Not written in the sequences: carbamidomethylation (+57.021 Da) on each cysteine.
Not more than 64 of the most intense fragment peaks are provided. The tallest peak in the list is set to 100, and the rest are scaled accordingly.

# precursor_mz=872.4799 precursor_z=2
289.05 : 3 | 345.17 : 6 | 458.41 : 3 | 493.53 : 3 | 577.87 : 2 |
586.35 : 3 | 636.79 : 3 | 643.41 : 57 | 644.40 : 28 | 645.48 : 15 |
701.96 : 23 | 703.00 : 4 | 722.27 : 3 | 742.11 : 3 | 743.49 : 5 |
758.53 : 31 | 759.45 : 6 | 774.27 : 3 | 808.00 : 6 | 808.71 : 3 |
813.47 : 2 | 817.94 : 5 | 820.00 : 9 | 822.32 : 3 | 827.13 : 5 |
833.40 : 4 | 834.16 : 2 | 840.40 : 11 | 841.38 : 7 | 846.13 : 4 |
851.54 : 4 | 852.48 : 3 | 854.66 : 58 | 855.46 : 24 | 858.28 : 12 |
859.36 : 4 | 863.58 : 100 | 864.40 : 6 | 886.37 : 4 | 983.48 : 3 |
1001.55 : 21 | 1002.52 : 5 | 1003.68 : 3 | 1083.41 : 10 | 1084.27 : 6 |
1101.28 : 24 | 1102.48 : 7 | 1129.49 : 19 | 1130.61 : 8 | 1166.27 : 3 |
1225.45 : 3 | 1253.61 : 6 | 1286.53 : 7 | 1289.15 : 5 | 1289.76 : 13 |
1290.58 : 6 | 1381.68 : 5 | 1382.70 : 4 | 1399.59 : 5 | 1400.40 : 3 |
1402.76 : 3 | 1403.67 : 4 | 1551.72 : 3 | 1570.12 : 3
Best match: EVILCKDQDGKIGLR, 0.99
PTMs: only the fixed ones | Molecular formula: C74H130N22O24S | Monoisotopic mass: 1742.9349 Da | Precursor error: +5.9 ppm | Cleavages seen: 11 of 14 | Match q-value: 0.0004 | Neutral mass: 1742.945 Da | Order not fixed by the main ion series: V2-I3, G13-R15
Peak assignments: y3 at 345.17, y4 at 458.41, y5 at 586.35, y6 at 643.41, y6 isotope at 644.40, y12(2+) at 701.96, b6 at 743.49, y7 at 758.53, y7 isotope at 759.45, y14(2+) at 808.00, b7-18 at 840.40, b7 at 858.28, b7 isotope at 859.36, parent-18(2+) at 863.58, y8 at 886.37, y9-18 at 983.48, y9 at 1001.55, y9 isotope at 1002.52, b9-18 at 1083.41, b9-18 isotope at 1084.27, b9 at 1101.28, y10 at 1129.49, y10 isotope at 1130.61, b11 at 1286.53, y11 at 1289.76, y11 isotope at 1290.58, b12-18 at 1381.68, b12 at 1399.59, b12 isotope at 1400.40, y12 at 1402.76, b14-18 at 1551.72

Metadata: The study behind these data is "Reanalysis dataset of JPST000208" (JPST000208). organism=Homo sapiens. Sample conditions: material: cultured cells; health: colorectal cancer; mixed cell lines: SW480 (non-metastatic) and SW620 (metastatic). The protein sample was treated with trypsin for digestion. Spectra were acquired on LTQ Orbitrap Velos. Low-resolution MS/MS; allow 0.5 m/z on fragment masses.